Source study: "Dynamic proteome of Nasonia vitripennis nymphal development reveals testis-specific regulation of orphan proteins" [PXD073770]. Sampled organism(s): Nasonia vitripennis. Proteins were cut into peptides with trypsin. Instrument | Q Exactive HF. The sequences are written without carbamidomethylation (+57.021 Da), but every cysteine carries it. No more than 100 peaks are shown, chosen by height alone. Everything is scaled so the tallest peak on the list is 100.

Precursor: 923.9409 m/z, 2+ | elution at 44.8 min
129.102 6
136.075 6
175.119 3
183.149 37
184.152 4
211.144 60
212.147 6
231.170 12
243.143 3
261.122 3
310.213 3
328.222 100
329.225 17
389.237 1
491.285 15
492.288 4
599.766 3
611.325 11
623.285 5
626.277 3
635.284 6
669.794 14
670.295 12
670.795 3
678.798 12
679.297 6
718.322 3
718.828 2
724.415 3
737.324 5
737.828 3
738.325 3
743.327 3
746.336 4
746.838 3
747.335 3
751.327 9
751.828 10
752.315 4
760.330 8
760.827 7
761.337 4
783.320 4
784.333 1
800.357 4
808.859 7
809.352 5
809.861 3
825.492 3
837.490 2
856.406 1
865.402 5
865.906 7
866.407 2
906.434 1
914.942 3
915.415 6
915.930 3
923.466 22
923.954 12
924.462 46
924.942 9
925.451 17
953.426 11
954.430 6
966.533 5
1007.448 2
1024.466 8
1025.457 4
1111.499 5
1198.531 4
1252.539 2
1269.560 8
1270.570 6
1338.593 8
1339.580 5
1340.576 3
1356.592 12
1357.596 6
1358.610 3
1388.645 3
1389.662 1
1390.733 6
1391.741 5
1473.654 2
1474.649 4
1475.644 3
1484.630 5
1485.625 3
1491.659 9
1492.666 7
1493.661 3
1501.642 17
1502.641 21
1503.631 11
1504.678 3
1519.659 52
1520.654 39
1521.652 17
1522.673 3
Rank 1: NKENHCGIASSASYPLV (confidence 99%)
Modifications: only the fixed ones | Molecular formula: C78H123N23O27S | Theoretical neutral mass: 1845.8679 Da | Precursor error: -0.4 ppm | Cleavages seen: 12 of 16 | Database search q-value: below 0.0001 | Source protein: Cathepsin L (A0A7M7QEV7) | Precursor neutral mass: 1845.867 Da | Stretches of unproven order: N1-K2, E3-H5, G7-I8
Labelled peaks:
y2: 231.17
y3: 328.22
y4: 491.29
b2: 243.14
b5: 623.29
b6: 783.32
b8: 953.43
b9: 1024.47
b10: 1111.50
b11: 1198.53
b11++: 599.77
b12: 1269.56
b12++: 635.28
b13: 1356.59
b13++: 678.80
b14: 1519.66
b14++: 760.33
b15++: 808.86
b16++: 865.40
y3-H2O: 310.21
b12-NH3: 1252.54
b12-H2O++: 626.28
b13-H2O: 1338.59
b13-NH3: 1339.58
b13-H2O++: 669.79
b14-H2O: 1501.64
b14-NH3: 1502.64
b14-H2O++: 751.33
a14: 1491.66
precursor-H2O++: 914.94
internal PL-CO: 183.15
internal PL: 211.14
internal YP: 261.12
Imm-Y: 136.08
internal PL-CO iso1: 184.15
internal PL iso1: 212.15
y3 iso1: 329.23
y4 iso1: 492.29
b13-H2O++ iso1: 670.30
b13-H2O++ iso2: 670.80
b13++ iso1: 679.30
b14-H2O++ iso1: 751.83
b14++ iso1: 760.83
b16++ iso1: 865.91
b16++ iso2: 866.41
b8 iso1: 954.43
b12 iso1: 1270.57
b13-NH3 iso1: 1340.58
b13 iso1: 1357.60
b13 iso2: 1358.61
a14 iso1: 1492.67
a14 iso2: 1493.66
b14-NH3 iso1: 1503.63
b14 iso1: 1520.65
b14 iso2: 1521.65
Looks chimeric with: TNQNPNNVEILPNQPR (2+, m/z 924.47): y1 175.12, y5 611.33, y7 837.49, y8 966.53, y12 1390.73